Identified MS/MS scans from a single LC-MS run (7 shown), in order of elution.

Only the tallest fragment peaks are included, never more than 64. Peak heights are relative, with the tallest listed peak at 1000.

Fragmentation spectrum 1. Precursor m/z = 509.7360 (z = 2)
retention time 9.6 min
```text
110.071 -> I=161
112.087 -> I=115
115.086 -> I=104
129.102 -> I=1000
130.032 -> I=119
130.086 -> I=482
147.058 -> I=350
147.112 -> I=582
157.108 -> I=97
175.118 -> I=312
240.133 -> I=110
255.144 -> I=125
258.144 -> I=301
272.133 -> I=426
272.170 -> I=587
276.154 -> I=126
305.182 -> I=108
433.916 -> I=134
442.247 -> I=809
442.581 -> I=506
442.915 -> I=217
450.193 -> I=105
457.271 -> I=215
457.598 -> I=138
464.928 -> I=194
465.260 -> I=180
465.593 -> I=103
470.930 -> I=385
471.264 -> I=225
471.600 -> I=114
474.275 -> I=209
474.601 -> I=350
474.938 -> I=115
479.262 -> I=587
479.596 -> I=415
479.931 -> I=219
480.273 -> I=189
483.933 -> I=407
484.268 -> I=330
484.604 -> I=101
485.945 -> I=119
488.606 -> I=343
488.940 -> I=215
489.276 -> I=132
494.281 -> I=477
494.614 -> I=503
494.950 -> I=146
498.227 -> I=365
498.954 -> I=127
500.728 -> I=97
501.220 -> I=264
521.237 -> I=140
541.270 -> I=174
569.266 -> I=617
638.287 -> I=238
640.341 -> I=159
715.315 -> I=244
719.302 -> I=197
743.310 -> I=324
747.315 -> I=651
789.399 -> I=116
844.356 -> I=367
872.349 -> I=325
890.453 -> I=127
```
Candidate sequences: {"RDPEAC[+71.0371]EK": 0.90}
Protein: Transducin beta-like protein 3 (TBL3, Q12788)
Protein positions: 691-698
Protein's organism: Homo sapiens
Observed mass: 1017.457 Da
What each peak is:
imm R-NH3: 112.087
y(1)-H2O: 129.102
y(1)-NH3: 130.086
y(1): 147.112
y(2)-H2O: 258.144
b(2): 272.133
y(2): 276.154
b(4): 498.227
precursor-H2O²⁺: 500.728
precursor-NH3²⁺: 501.220
y(4): 521.237
a(5): 541.270
b(5): 569.266
a(6): 715.315
b(6): 743.310
a(7): 844.356
b(7): 872.349

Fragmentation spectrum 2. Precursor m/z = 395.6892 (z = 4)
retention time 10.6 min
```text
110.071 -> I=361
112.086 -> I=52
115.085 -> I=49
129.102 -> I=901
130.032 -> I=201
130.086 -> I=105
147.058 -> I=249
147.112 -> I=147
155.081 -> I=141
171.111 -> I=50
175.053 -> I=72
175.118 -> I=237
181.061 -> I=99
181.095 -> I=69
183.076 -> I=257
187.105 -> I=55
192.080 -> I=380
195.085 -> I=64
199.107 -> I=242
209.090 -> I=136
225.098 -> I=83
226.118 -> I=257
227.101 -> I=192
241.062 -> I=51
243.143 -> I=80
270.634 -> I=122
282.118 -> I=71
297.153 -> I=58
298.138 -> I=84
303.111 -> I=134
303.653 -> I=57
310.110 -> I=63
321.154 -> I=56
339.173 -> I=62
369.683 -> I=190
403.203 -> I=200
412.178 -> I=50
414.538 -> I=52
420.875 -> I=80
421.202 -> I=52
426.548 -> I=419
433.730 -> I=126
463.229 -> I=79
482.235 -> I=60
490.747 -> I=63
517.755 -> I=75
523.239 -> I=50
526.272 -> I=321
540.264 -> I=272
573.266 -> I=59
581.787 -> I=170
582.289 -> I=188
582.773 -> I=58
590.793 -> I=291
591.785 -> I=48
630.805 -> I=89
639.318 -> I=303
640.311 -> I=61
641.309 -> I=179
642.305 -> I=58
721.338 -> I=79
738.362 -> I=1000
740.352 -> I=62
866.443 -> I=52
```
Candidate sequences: {"C[+71.0371]QPEANKPTHNNR": 0.90}
Protein: La-related protein 1B (LARP1B, Q659C4)
Protein positions: 102-114
Protein's organism: Homo sapiens
Observed mass: 1578.728 Da
What each peak is:
imm H: 110.071
imm R-NH3: 112.086
a(1): 147.058
int(PT-CO): 171.111
y(1): 175.118
int(PT-H2O): 181.095
int(PT): 199.107
int(PE-H2O): 209.090
int(QP): 226.118
int(PE): 227.101
int(NK): 243.143
y(4)²⁺: 270.634
int(PEA): 298.138
b(2): 303.111
y(5)²⁺: 321.154
y(6)²⁺: 369.683
y(3): 403.203
int(PEAN): 412.178
y(11)³⁺: 426.548
y(7)²⁺: 433.730
y(8)-NH3²⁺: 482.235
y(8)²⁺: 490.747
y(9)-NH3²⁺: 517.755
y(4)-NH3: 523.239
y(9)²⁺: 526.272
y(4): 540.264
y(10)-H2O²⁺: 581.787
y(10)-H2O²⁺ 13C: 582.289
y(10)²⁺: 590.793
y(11)-NH3²⁺: 630.805
y(11)²⁺: 639.318
y(5): 641.309
y(6)-NH3: 721.338
y(6): 738.362

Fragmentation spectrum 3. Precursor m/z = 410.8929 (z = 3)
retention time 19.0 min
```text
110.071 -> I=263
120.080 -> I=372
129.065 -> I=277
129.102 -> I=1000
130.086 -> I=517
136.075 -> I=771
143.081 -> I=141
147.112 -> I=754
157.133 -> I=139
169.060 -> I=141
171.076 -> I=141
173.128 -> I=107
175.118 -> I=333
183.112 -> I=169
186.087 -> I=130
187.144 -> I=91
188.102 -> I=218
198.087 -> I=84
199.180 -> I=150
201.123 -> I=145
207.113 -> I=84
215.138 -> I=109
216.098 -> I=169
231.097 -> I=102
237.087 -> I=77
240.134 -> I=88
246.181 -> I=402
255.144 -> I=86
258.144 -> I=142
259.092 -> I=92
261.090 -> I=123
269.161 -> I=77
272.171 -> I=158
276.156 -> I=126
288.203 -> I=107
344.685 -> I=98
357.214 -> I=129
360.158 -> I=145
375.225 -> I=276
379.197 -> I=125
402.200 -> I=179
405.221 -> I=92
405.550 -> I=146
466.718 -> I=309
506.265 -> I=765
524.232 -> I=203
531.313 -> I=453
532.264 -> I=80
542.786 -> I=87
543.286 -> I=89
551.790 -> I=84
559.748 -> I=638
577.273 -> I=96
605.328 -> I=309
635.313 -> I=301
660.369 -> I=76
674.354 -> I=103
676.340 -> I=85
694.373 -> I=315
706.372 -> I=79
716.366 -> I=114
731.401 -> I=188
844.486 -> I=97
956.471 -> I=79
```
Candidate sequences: {"KEELADRLEK": 0.99}
Mods: none
Theoretical neutral mass: 1229.6616 Da
Protein: S phase cyclin A-associated protein in the endoplasmic reticulum (SCAPER, Q9BY12)
Protein positions: 425-434
Protein's organism: Homo sapiens
Observed mass: 1229.657 Da
What each peak is:
y(1)-H2O: 129.102
y(1)-NH3: 130.086
y(1): 147.112
b(2)-H2O: 240.134
b(2): 258.144
y(2): 276.156
precursor-NH3³⁺: 405.221
b(9)²⁺: 542.786
b(9)²⁺ 13C: 543.286
y(9)²⁺: 551.790
y(5): 660.369
y(6): 731.401
y(7): 844.486

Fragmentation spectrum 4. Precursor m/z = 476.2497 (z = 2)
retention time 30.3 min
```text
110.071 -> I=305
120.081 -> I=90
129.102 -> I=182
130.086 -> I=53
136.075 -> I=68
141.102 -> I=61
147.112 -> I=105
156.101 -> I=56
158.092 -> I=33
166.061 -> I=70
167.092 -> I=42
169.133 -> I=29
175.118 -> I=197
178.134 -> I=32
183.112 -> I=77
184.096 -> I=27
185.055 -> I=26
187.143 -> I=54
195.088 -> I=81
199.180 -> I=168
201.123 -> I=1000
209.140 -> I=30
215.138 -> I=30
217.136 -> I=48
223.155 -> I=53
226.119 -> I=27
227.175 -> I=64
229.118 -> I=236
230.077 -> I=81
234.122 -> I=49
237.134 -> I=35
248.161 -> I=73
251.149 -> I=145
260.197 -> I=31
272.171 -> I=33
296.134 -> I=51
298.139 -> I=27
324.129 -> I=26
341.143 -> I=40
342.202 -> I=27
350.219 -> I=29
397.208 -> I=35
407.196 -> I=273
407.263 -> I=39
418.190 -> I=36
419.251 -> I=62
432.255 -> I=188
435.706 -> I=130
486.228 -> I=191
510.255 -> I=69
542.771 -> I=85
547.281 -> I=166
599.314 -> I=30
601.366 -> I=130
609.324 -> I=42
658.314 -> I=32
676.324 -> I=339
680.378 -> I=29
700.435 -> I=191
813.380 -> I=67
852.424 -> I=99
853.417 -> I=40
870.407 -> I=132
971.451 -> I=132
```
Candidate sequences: {"VGDC[+71.0371]VFIK": 0.90}
Protein: Protein polybromo-1 (PBRM1, Q86U86)
Protein positions: 1160-1167
Protein's organism: Homo sapiens
Observed mass: 950.485 Da
What each peak is:
imm F: 120.081
a(2): 129.102
y(1)-NH3: 130.086
y(1): 147.112
y(2): 260.197
y(3): 407.263
y(5): 680.378
y(7): 852.424

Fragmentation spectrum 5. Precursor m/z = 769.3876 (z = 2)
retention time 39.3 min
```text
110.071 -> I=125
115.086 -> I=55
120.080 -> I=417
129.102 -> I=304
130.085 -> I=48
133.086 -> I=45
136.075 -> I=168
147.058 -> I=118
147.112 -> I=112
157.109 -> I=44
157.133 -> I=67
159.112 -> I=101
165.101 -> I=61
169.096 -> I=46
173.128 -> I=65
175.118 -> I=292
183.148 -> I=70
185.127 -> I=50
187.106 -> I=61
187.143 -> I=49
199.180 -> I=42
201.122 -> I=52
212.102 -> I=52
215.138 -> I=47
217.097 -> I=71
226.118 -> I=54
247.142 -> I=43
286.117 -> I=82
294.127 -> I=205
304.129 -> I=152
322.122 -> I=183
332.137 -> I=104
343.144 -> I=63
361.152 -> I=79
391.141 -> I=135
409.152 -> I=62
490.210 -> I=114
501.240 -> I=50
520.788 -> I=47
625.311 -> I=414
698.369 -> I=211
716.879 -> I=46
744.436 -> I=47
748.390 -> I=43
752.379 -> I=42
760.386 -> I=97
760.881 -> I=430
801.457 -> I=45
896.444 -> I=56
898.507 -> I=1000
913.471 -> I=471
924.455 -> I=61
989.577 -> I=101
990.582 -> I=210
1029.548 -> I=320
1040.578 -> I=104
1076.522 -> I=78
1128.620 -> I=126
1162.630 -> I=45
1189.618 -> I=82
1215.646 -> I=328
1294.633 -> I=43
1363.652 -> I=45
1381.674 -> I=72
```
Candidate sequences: {"RSGAELALDYLC[+71.0371]R": 0.90}
Protein: Protein cholesin (CHLSN, Q9BRJ6)
Protein positions: 96-108
Protein's organism: Homo sapiens
Observed mass: 1536.761 Da
What each peak is:
imm Y: 136.075
y(1)-H2O: 157.109
y(1): 175.118
y(2)-NH3: 332.137
b(5): 501.240
y(4): 625.311
precursor-H2O²⁺: 760.386
precursor-NH3²⁺: 760.881
b(9)-NH3: 896.444
b(9): 913.471
y(7): 924.455
b(10): 1076.522
b(11): 1189.618
y(11): 1294.633
b(12): 1363.652
y(12): 1381.674

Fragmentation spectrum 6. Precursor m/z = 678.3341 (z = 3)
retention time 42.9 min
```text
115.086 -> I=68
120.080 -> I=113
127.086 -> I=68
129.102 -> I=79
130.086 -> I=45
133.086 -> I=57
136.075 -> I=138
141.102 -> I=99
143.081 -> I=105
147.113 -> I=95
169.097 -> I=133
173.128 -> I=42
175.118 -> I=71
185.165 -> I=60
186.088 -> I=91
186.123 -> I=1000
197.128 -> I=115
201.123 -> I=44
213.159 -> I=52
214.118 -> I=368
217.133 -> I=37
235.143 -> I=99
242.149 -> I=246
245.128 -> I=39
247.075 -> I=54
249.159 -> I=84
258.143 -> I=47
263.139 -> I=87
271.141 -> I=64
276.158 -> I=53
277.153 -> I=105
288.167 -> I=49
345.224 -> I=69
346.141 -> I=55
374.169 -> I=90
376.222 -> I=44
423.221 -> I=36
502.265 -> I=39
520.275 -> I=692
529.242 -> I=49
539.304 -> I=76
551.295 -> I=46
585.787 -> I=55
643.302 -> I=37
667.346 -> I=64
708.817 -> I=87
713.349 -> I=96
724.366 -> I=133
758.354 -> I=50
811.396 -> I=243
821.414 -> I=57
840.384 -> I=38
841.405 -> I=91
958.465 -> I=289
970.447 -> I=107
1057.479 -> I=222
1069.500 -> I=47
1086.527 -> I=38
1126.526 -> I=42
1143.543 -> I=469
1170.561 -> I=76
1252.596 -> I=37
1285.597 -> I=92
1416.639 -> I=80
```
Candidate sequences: {"AAVLYVMDLSEQC[+71.0371]GHGLR": 0.90}
Protein: GTP-binding protein 4 (GTPBP4, Q9BZE4)
Protein positions: 249-266
Protein's organism: Homo sapiens
Observed mass: 2031.980 Da
What each peak is:
a(2): 115.086
imm Y: 136.075
b(2): 143.081
y(1): 175.118
b(3): 242.149
y(3): 345.224
int(VMD): 346.141
int(VLY): 376.222
y(9)²⁺: 529.242
y(5): 539.304
y(10)²⁺: 585.787
y(11)²⁺: 643.302
y(12)²⁺: 708.817
y(6): 713.349
y(13)²⁺: 758.354
y(7): 841.405
y(8): 970.447
y(9): 1057.479
y(10): 1170.561
y(11): 1285.597
y(12): 1416.639
Further peaks fit a co-eluting peptide: NVGQFSGFPFEK, 2+, precursor 678.83. Ions: y(1) 147.113, b(2) 214.118, b(3) 271.141, y(3) 423.221, y(4) 520.275, y(5) 667.346, y(6) 724.366, y(7) 811.396, y(8) 958.465, y(9) 1086.527, y(10) 1143.543

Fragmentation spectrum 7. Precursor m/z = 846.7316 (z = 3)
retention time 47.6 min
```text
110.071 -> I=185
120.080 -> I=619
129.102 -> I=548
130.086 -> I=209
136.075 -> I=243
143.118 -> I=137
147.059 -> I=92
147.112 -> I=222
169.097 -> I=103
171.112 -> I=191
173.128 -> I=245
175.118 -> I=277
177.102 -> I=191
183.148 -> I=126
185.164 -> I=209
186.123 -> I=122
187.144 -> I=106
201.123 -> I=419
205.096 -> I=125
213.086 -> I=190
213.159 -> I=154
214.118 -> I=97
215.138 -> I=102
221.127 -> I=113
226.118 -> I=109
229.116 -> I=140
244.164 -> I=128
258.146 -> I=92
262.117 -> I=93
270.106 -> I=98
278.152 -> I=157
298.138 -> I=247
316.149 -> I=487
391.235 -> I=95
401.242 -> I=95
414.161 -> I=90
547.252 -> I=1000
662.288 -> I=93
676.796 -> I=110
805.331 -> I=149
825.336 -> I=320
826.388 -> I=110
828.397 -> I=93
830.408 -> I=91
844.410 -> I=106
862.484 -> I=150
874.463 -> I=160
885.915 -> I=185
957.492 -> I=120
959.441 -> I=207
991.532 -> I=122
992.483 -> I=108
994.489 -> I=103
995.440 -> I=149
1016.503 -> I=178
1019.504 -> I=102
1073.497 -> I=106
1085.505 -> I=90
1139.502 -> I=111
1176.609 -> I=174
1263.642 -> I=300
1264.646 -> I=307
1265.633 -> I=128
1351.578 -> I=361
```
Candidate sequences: {"VLEC[+71.0371]LASGIVMPDGSGIYDPC[+71.0371]EK": 0.90}
Protein: Interleukin enhancer-binding factor 3 (ILF3, Q12906)
Protein positions: 275-297
Protein's organism: Homo sapiens
Observed mass: 2537.173 Da
What each peak is:
y(1)-H2O: 129.102
y(1)-NH3: 130.086
imm Y: 136.075
y(1): 147.112
a(2): 185.164
b(2): 213.159
y(2)-H2O: 258.146
int(PDG): 270.106
int(PDGSG): 414.161
y(4): 547.252
y(5): 662.288
y(6): 825.336
b(8): 844.410
b(9): 957.492
y(8): 995.440
y(10): 1139.502
y(12): 1351.578

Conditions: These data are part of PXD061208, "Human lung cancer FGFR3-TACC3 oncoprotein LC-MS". The sample is from Homo sapiens. Conditions of this sample: strain: A549; material: cell lysate immunoprecipitate; genotype: FGFR3 overexpression; extract: anti-FLAG immunoprecipitation. Cleaved with trypsin. Instrument: Orbitrap Exploris 480, HCD.